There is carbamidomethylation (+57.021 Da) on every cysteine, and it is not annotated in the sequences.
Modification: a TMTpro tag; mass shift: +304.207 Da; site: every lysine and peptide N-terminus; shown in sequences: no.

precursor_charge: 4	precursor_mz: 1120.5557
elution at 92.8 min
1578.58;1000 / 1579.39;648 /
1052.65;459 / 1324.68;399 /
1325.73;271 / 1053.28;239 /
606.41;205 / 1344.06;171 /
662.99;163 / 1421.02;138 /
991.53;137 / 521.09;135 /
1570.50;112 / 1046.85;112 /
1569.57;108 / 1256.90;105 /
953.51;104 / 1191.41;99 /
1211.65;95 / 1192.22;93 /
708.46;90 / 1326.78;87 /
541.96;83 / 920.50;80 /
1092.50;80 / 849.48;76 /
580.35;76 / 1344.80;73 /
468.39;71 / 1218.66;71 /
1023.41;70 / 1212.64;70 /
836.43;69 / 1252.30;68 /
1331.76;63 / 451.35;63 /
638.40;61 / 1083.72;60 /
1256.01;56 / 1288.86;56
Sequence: SFVESVEEIPFADDVEDTYDDKTEDSSLQEK, 0.90
Elemental formula: C177[13C]21H303N37[15N]6O73
Precursor mass error: +2.0 ppm
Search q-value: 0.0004
Protein match: [F-actin]-monooxygenase MICAL3 (MICAL3, Q7RTP6)
Organism: Homo sapiens
Residues the ladder does not order: S1-V3, E4-V6, P10-A12, D13-V15, D17-T18, Y19-L28
What each peak is: y1 +K (451.35); y2 +E (580.35); y3 +Q (708.46); y13(2+) (1083.72); y15(2+) +DT (1191.41); y16(2+) +E (1256.01); y19(2+) +DDV (1421.02); y22(2+) +PFA (1578.58); y22(3+) (1052.65); b3 +SFV (638.40); b6 +ESV (953.51); b7(2+) +E (541.96); b8 +E (1211.65); b8(2+) (606.41); b9 +I (1324.68); b9(2+) (662.99); y7-H2O (1092.50); b5-H2O (836.43); y22-H2O(3+) or y22-NH3(3+) (1046.85); b8 13C (1212.64); b9 13C (1325.73)

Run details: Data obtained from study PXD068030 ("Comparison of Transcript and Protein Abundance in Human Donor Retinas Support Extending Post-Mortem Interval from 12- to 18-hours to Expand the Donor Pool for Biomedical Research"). Sample from Homo sapiens. Sample conditions: material: retina (macular punch inferior to fovea); mixed in multiplex: post-mortem interval 12 h and 18 h, 7 donors; fraction: high pH fraction 20% acetonitrile. Proteolysis: trypsin. Precursors were fragmented using CID; instrument: Orbitrap Eclipse. Low-resolution MS/MS; allow 0.5 m/z on fragment masses.